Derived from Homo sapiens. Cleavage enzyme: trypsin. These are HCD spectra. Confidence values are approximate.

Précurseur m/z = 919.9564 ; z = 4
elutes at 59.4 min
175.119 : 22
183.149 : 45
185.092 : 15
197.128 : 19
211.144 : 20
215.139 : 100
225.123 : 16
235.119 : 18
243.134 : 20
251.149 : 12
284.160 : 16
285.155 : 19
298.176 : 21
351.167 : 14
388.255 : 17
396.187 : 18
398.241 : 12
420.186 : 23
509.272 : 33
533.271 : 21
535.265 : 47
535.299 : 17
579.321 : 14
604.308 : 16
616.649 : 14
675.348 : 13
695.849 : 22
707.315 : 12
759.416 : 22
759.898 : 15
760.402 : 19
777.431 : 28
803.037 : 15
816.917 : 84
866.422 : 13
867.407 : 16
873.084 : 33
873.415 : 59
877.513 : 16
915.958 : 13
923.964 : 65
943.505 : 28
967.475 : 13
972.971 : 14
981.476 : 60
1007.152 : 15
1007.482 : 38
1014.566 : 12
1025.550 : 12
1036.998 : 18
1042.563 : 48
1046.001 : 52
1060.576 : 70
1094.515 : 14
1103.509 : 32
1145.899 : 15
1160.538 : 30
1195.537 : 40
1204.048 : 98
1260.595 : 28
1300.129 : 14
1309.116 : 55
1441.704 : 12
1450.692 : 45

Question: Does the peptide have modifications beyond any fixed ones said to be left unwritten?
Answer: Yes, this peptide carries carbamidomethylation on C29.

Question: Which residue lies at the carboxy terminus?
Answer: Arginine, written R.

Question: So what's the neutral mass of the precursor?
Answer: 3675.796 Da, obtained as 4 × (m/z − 1.00728).

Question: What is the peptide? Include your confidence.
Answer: EIGNLLHPSVPISNDEDVDNKVERIWGDC(+57.02)TVR
Estimated probability: 99%
Next best: none

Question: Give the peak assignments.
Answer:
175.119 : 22 y1+
183.149 : 45 internal PI-CO
185.092 : 15 internal PS
197.128 : 19 internal VP
211.144 : 20 internal PI
215.139 : 100 a2+
225.123 : 16 b2-H2O+
235.119 : 18 internal HP
243.134 : 20 b2+
251.149 : 12 internal LH
284.160 : 16 internal PSV
285.155 : 19 internal IGN
298.176 : 21 internal PIS
351.167 : 14 n/a
388.255 : 17 n/a
396.187 : 18 b4-H2O+
398.241 : 12 internal IGNL
420.186 : 23 n/a
509.272 : 33 b5-H2O+
533.271 : 21 n/a
535.265 : 47 y4+
535.299 : 17 n/a
579.321 : 14 b11++
604.308 : 16 n/a
616.649 : 14 n/a
675.348 : 13 n/a
695.849 : 22 y11++
707.315 : 12 y6+
759.416 : 22 b7-H2O+
759.898 : 15 y12++
760.402 : 19 b7-NH3+
777.431 : 28 b7+
803.037 : 15 y20+++
816.917 : 84 y13++
866.422 : 13 n/a
867.407 : 16 n/a
873.084 : 33 y22+++
873.415 : 59 y22+++ isotope
877.513 : 16 n/a
915.958 : 13 b17++
923.964 : 65 y15++
943.505 : 28 b9-H2O+
967.475 : 13 y25+++
972.971 : 14 y16-NH3++
981.476 : 60 y16++
1007.152 : 15 n/a
1007.482 : 38 n/a
1014.566 : 12 n/a
1025.550 : 12 n/a
1036.998 : 18 y17-H2O++
1042.563 : 48 b10-H2O+
1046.001 : 52 y17++
1060.576 : 70 b10+
1094.515 : 14 y18-H2O++
1103.509 : 32 y18++
1145.899 : 15 n/a
1160.538 : 30 y19++
1195.537 : 40 y20-NH3++
1204.048 : 98 y20++
1260.595 : 28 y21++
1300.129 : 14 y22-H2O++
1309.116 : 55 y22++
1441.704 : 12 y25-H2O++
1450.692 : 45 y25++

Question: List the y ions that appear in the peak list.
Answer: y1, y4, y6, y11, y12, y13, y15, y16, y17, y18, y19, y20, y21, y22 and y25.

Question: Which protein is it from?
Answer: Serine--tRNA ligase, cytoplasmic (SARS1, P49591), residues 134 to 165.